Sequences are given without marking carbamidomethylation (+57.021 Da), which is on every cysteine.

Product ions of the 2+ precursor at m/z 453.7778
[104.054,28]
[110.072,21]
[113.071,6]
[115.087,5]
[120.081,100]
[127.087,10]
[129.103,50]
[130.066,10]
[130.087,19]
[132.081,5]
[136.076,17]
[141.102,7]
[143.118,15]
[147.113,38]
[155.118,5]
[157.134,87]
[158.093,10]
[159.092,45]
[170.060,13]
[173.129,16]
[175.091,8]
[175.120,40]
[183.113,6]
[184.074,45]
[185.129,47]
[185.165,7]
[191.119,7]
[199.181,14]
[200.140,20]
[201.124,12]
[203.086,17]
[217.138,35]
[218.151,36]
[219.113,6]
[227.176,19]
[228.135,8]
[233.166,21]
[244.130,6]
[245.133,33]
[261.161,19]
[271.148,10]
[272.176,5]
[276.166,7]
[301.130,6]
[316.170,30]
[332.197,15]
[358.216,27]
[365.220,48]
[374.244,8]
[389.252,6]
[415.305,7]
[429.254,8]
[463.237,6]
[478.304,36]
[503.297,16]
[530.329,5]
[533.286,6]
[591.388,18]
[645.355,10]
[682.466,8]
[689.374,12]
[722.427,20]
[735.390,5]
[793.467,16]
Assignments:
y1+ 147.113
y2+ 218.151
y3+ 365.220
y4+ 478.304
y5+ 591.388
y6+ 722.427
y7+ 793.467
b2+ 185.129
b3+ 316.170
b4+ 429.254
y1-H2O+ 129.103
y1-NH3+ 130.087
y2-H2O+ 200.140
y2-NH3+ 201.124
a2+ 157.134
int AM-CO 175.091
int FA-CO 191.119
int IL-CO 199.181
int AM 203.086
int MI-CO 217.138
int FA 219.113
int IL 227.176
int LF-CO 233.166
int MI 245.133
int LF 261.161
int LFA 332.197
int MIL 358.216
int ILF 374.244
M immonium 104.054
F immonium 120.081
Matches:
#1 LAMILFAK, 0.99
Modifications: none | Elemental formula: C44H75N9O9S | Theoretical neutral mass: 905.5408 Da | Precursor mass error: +0.2 ppm | Intensity explained: 67% | Backbone bonds with an ion: 7 of 7 | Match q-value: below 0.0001 | Neutral mass: 905.541 Da

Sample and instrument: Source organism: Neurospora crassa. Recorded for this sample: strain: FGSC 2489; genotype: wild type; medium: Vogel's salts, pre-grown on 2% sucrose; treatment: D-xylose; dose: 2 mM; time: 2 minute. Proteins were digested with trypsin. The data come from Q Exactive.